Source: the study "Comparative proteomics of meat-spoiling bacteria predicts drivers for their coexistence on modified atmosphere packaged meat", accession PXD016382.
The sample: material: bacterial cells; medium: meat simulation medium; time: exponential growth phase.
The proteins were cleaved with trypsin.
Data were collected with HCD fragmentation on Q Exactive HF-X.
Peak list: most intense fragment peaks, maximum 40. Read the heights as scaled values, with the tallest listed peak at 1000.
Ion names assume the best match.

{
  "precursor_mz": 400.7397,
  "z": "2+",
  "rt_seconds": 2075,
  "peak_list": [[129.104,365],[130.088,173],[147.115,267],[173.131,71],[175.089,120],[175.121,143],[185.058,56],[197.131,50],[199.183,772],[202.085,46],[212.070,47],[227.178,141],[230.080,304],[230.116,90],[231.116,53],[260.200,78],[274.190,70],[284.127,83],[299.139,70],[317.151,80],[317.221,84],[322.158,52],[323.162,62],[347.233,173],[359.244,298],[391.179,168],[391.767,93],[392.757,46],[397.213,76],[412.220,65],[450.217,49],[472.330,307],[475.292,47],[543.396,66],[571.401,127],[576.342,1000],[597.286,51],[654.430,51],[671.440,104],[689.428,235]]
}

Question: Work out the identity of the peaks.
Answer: [(175.121, "y1 +R"), (359.244, "y3 +IA"), (472.330, "y4 +I"), (571.401, "y5 +V"), (230.080, "b2 +DN"), (212.070, "b2-H2O"), (202.085, "a2")]

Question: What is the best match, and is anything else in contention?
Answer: DNVIIAR [0.95]

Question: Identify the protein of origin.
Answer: tRNA-specific adenosine deaminase (tadA, A0AB35G1D1, Leuconostoc gelidum), residues 41 to 47 (shared; other genes: 1).

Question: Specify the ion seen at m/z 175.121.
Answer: m/z 175.121 is identified as y1, representing the last residue (R), charge 1+.